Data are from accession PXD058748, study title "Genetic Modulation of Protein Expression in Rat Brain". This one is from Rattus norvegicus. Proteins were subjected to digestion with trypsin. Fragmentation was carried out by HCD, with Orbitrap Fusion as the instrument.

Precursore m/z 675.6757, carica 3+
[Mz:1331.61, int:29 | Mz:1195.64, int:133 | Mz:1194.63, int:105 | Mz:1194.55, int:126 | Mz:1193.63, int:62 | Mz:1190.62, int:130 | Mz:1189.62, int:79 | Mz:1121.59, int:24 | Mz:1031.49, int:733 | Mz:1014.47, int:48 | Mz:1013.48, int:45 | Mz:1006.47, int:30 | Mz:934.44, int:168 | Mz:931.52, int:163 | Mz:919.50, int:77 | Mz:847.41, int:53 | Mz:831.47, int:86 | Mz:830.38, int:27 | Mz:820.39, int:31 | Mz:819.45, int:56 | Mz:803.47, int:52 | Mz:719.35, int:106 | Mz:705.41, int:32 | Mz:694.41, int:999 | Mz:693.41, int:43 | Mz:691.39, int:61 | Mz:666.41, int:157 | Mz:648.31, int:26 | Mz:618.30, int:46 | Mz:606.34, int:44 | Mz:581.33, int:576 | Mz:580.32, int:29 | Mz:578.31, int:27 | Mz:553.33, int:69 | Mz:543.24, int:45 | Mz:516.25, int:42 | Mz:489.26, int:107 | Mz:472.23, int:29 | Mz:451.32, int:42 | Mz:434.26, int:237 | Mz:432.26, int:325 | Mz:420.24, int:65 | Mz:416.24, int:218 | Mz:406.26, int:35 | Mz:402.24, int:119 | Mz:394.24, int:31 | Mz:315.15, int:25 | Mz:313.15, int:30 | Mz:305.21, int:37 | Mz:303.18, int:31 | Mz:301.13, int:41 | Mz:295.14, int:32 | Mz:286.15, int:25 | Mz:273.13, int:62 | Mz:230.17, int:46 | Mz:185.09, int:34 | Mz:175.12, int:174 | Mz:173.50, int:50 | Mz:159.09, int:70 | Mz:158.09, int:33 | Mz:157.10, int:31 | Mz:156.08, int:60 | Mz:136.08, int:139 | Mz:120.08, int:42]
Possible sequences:
1. (tmtpro)-EFLHYPSQTEWQR 99%
Chemical formula: C87[13C]7H134N22[15N]2O26; Explained intensity: 72%; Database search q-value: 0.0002; Neutral mass: 2024.005 Da; Order taken from the database: none
Explained peaks: y1 (175.12), y2 (303.18), y3 (489.26), y4 (618.30), y5 (719.35), y6 (847.41), y7 (934.44), y8 (1031.49), y8^2 (516.25), y9 (1194.55), y10 (1331.61), b1 (434.26), b2 (581.33), b3 (694.41), b4 (831.47), b4^2 (416.24), y1-NH3 (158.09), y2-NH3 (286.15), y3-NH3 (472.23), y6-NH3 (830.38), y8-H2O (1013.48), y8-NH3 (1014.47), a1 (406.26), a2 (553.33), a3 (666.41), a4 (803.47), internal-PS-CO (157.10), internal-PS (185.09), internal-HY-CO (273.13), internal-PSQ-H2O (295.14), internal-HY (301.13), internal-PSQ (313.15), internal-WQ (315.15), internal-PSQTE (543.24), imm. F (120.08), imm. Y (136.08), imm. W (159.09), cleaved tag (305.21)